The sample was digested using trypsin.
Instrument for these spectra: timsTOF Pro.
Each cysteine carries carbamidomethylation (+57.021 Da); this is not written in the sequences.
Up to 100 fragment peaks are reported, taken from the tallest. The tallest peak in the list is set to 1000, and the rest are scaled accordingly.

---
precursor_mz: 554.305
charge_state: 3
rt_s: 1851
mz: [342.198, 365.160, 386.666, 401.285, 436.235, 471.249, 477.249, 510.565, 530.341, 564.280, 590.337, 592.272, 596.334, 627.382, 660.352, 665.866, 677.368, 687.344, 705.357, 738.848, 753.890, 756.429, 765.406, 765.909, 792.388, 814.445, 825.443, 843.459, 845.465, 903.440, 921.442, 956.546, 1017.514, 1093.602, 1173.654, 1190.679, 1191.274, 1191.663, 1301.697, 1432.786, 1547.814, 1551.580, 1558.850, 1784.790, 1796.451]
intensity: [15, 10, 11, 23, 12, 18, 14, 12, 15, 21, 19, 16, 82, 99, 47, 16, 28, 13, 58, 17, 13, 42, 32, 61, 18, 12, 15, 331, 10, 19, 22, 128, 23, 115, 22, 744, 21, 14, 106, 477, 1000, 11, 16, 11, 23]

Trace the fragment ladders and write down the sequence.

Converting the precursor at m/z 554.305 (3+) to neutral mass gives 1659.893 Da.

The y ladder begins at 19.018 (water plus a proton) and is read from the C-terminus:
y? 401.285: +382.267 = an unassigned stretch
y? 627.382: +226.097 = maybe E + P; order not shown
y? 756.429: +129.047 = E
y? 843.459: +87.030 = S
y? 956.546: +113.087 = L/I
y? 1093.602: +137.056 = H
y? 1432.786: +339.184 = an unassigned stretch
y? 1547.814: +115.028 = D
Taking the last y ion from MH+ leaves 113.09 = L/I

Reading from the N-terminal end, the b series starts at a proton (1.007):
b? 342.198: +341.191 = an unassigned stretch
b? 471.249: +129.051 = E
b? 705.357: +234.108 = maybe A + Y, or F + S, or H + P; order not shown

The complement of y 1432.786 lies 113.08 from b 342.198: L/I
The complement of y 1093.602 lies 97.06 from b 471.249: P

Reading, N- to C-terminus: LDLEPHLSE{226.097}{382.267} (unresolved stretches are given as masses). Read L as L or I.

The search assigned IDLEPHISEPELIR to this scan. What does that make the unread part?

PE weighs 226.095, for the gap of 226.097.
LIR weighs 382.269, for the gap of 382.267.
Calculated mass 1659.883 Da; observed 1659.893 Da.

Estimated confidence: 0.99
Ions assigned: 342.198 b3, 401.285 y3, 471.249 b4, 477.249 int. LEPH, 564.280 int. PHISE, 627.382 y5, 660.352 y11^2+, 677.368 a6, 687.344 b12^2+, 705.357 b6, 756.429 y6, 765.406 y13-H2O^2+, 825.443 y7-H2O, 843.459 y7, 956.546 y8, 1093.602 y9, 1301.697 y11-H2O, 1432.786 y12, 1547.814 y13